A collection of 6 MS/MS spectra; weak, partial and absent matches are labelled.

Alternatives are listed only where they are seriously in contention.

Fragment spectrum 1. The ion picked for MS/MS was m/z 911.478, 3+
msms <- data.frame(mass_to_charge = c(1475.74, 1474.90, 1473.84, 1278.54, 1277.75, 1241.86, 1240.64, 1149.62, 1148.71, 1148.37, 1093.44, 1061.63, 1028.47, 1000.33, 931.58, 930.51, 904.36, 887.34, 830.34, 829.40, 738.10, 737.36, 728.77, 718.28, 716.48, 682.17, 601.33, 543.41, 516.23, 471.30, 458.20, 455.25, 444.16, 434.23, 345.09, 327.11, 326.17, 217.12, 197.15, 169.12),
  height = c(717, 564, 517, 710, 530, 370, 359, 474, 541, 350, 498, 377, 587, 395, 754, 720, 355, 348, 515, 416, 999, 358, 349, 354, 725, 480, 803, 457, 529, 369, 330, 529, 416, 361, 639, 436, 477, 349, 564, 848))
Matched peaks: 601.33 y5, 716.48 y6 +N[+0.9840], 829.40 y7 +L, 930.51 y8 +T, 1061.63 y9 +M, 1148.71 y10 +S, 1277.75 y11 +E, 1473.84 y13 +PV, 737.36 y13 2+, 728.77 b16 2+, 1149.62 y10 isotope, 1474.90 y13 isotope
Interpretation: GVSFAVADASILGAPVESMTLN[+0.9840]QQVVK [80%]

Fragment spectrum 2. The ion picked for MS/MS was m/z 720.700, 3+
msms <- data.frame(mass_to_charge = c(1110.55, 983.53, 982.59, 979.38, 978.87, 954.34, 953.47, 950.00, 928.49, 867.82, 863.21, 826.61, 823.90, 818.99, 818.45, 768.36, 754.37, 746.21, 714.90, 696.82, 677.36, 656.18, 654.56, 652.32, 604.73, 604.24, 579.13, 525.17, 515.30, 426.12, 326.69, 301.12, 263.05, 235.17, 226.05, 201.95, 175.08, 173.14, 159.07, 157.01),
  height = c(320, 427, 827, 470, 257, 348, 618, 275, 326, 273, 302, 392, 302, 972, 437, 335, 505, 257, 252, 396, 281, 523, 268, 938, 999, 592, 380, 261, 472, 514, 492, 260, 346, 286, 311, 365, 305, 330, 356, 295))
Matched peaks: 175.08 y1 +R, 173.14 y3 2+ +LG, 515.30 y5 +GL, 652.32 y6 +H, 326.69 y6 2+, 982.59 y10, 1110.55 y11 +Q, 604.73 y12 2+ +P, 696.82 y14 2+ +GQ, 754.37 y15 2+ +N[+0.9840], 818.45 y16 2+ +K, 867.82 y17 2+ +V, 579.13 y17 3+, 950.00 y18 2+ +Y, 263.05 b2 +FD, 426.12 b3 +Y, 525.17 b4 +V, 768.36 b6 +KN[+0.9840], 953.47 b8 +GQ, 157.01 y1-H2O, 235.17 a2, 714.90 precursor-H2O 3+, 954.34 b8 isotope, 983.53 y10 isotope
Interpretation: FDYVKN[+0.9840]GQPQSGSVHGLLGR [98%]
Chemical formula: C95H146N28O30

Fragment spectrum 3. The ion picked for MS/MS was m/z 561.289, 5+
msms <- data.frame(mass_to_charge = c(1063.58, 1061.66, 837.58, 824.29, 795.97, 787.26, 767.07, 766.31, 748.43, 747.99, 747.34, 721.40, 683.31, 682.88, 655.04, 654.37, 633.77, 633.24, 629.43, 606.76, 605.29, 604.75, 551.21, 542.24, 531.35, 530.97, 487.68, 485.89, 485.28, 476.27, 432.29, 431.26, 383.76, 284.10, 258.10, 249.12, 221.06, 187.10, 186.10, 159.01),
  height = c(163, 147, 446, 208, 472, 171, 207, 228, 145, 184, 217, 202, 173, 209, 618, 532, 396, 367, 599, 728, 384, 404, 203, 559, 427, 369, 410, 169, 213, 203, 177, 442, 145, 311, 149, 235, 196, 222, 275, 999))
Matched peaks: 431.26 y4, 766.31 y7 +GYD, 383.76 y7 2+, 837.58 y8 +A, 487.68 y9 2+ +H, 1061.66 y10 +S, 604.75 y11 2+ +F, 654.37 y12 2+ +V, 747.34 y13 2+ +W, 795.97 y14 2+ +P, 530.97 y14 3+, 721.40 b5, 485.28 b7 2+ +TF, 542.24 b8 2+ +N, 606.76 b9 2+ +E, 258.10 y2-NH3, 159.01 immonium W, 432.29 y4 isotope
Interpretation: [+57.0215]-VKHWITFNEPWVFSHAGYDVGKK [40%]; or VKH[+57.0215]WITFNEPWVFSHAGYDVGKK [15%]; or VK[+57.0215]HWITFNEPWVFSHAGYDVGKK [15%]
Localization is not certain.

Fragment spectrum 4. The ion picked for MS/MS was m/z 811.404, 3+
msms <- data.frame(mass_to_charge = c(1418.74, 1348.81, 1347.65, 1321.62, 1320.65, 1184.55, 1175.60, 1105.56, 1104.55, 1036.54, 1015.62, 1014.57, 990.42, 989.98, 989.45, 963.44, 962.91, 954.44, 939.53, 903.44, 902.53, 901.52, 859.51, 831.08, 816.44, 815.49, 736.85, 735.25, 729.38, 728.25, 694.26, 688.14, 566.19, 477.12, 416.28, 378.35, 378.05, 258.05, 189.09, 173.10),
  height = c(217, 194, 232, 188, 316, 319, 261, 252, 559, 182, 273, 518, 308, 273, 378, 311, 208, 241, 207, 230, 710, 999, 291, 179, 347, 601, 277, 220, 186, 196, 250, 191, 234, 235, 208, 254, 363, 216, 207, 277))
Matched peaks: 378.05 y3 +AC[+57.0215]K, 815.49 y7, 902.53 y8 +S, 989.45 y9 +S, 1104.55 y10 +D, 1175.60 y11 +A, 1347.65 y13 +N[+0.9840]G, 1418.74 y14 +A, 173.10 b2 +TA, 901.52 b9, 1014.57 b10 +I, 816.44 y7 isotope, 903.44 y8 isotope, 1015.62 b10 isotope, 1105.56 y10 isotope, 1348.81 y13 isotope
Interpretation: TAIKETDAAIAN[+0.9840]GADSSPQLVAC[+57.0215]K [90%]
Chemical formula: C101H170N28O39S

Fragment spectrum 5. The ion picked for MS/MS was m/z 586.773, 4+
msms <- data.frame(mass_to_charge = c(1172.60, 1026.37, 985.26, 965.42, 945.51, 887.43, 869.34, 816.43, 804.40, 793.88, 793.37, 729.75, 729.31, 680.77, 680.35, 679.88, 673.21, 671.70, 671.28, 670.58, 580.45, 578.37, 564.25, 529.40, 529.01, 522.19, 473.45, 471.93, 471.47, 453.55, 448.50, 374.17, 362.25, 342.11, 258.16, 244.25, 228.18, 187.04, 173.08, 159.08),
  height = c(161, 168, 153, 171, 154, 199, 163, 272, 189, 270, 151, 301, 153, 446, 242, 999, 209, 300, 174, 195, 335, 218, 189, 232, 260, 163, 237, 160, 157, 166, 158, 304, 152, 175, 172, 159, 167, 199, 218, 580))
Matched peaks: nothing assigned
Interpretation: no reliable match

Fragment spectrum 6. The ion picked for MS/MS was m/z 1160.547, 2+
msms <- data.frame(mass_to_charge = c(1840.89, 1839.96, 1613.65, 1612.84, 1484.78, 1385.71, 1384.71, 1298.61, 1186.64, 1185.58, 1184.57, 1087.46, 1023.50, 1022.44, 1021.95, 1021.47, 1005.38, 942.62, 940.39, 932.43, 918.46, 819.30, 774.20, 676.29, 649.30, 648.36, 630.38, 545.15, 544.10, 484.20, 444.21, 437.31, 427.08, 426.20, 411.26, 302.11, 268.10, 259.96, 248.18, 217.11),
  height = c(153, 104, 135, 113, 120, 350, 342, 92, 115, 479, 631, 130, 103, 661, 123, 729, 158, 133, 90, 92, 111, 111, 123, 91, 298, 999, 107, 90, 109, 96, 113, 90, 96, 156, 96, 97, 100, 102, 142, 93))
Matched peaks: 248.18 y2 +TK, 648.36 y6, 1021.47 y9 +PFE, 1184.57 y10 +Y, 1384.71 y12 +SI, 1612.84 y14 +EV, 217.11 b2 +TN[+0.9840], 444.21 b4 +LN, 1023.50 b9, 630.38 y6-H2O, 426.20 b4-H2O, 819.30 b7-H2O, 918.46 b8-H2O, 1005.38 b9-H2O, 1839.96 b16-NH3, 302.11 a3, 649.30 y6 isotope, 1185.58 y10 isotope, 1385.71 y12 isotope, 1613.65 y14 isotope
Interpretation: TN[+0.9840]LNTYEVSIYPFEPSTDTK [90%]; or TNLN[+0.9840]TYEVSIYPFEPSTDTK [5%]
Localization is not certain.
Chemical formula: C104H154N22O38 | From protein: Jacalin-related lectin 34 (JAL34, O04310)

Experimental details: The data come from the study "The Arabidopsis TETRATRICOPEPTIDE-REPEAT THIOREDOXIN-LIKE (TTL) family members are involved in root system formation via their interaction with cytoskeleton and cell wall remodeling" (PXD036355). Species of origin: Arabidopsis thaliana. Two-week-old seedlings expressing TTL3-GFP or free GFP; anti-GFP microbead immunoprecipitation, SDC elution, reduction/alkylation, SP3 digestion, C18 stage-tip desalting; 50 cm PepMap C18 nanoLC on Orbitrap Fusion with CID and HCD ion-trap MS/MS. Enzymatic digestion was performed using trypsin. For these measurements the instrument was Orbitrap Fusion. MS2 resolution: low (0.5 m/z tolerance).